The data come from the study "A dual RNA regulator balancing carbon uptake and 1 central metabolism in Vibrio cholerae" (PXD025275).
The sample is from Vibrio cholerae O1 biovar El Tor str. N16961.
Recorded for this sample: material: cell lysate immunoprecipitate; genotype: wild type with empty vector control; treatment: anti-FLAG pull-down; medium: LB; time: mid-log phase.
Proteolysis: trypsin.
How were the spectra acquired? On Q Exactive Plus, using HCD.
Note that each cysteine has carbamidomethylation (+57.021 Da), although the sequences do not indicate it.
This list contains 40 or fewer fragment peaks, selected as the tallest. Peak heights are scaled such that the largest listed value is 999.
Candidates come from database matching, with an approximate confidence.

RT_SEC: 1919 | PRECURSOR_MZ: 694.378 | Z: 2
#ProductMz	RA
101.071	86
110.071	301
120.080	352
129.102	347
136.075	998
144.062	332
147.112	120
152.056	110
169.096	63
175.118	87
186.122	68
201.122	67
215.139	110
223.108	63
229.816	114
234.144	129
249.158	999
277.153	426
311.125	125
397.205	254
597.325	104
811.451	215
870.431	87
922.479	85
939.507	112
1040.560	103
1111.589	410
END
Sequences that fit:
#1 YLATQTLTVYSK, 99%
Theoretical neutral mass: 1386.7395 Da
Explained intensity: 73%
Bond coverage: 8 of 11
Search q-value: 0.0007
Residues the ladder does not order: Y1-L2, T6-L7, T8-V9
Fragment annotation: immonium Q = 101.071 | y1-H2O = 129.102 | immonium Y = 136.075 | y1 = 147.112 | int(TV) = 201.122 | int(TL) = 215.139 | y2 = 234.144 | a2 = 249.158 | b2 = 277.153 | y3 = 397.205 | y5 = 597.325 | y7 = 811.451 | y8-NH3 = 922.479 | y8 = 939.507 | y9 = 1040.560 | y10 = 1111.589